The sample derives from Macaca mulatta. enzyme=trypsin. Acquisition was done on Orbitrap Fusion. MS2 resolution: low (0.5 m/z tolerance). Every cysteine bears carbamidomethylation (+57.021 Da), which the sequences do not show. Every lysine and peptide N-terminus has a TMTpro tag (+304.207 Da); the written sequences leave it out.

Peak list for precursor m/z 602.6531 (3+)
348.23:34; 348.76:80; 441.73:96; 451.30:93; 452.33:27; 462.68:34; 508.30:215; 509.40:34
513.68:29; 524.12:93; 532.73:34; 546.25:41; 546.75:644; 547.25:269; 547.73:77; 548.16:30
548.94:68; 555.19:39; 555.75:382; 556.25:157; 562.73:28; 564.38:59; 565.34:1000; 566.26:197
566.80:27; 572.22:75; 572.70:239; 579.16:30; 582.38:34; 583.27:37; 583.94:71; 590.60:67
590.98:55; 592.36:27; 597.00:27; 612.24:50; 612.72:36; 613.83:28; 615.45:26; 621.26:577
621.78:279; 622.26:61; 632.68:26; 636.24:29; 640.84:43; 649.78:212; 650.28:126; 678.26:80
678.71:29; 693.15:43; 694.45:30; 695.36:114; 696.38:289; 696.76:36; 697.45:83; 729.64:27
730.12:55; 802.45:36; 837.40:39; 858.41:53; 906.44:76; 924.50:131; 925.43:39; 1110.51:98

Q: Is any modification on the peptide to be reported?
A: No, nothing to report.

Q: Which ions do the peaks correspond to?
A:
mz,ion
451.30,y1 +K
508.30,y2 +G
565.34,y3 +G
696.38,y4 +M
441.73,y5²⁺ +W
837.40,b5
924.50,b6 +S
462.68,b6²⁺
1110.51,b7 +W
555.75,b7²⁺
621.26,b8²⁺ +M
649.78,b9²⁺ +G
906.44,b6-H2O
546.75,b7-H2O²⁺
452.33,y1+i
509.40,y2+i
566.26,y3+i
925.43,b6+i

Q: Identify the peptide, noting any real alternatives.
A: MLCAGSWMGGK
Certainty: 99%
Other possibilities: none found

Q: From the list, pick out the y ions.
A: y1, y2, y3, y4 and y5.

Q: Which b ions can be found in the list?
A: b5, b6, b7, b8 and b9.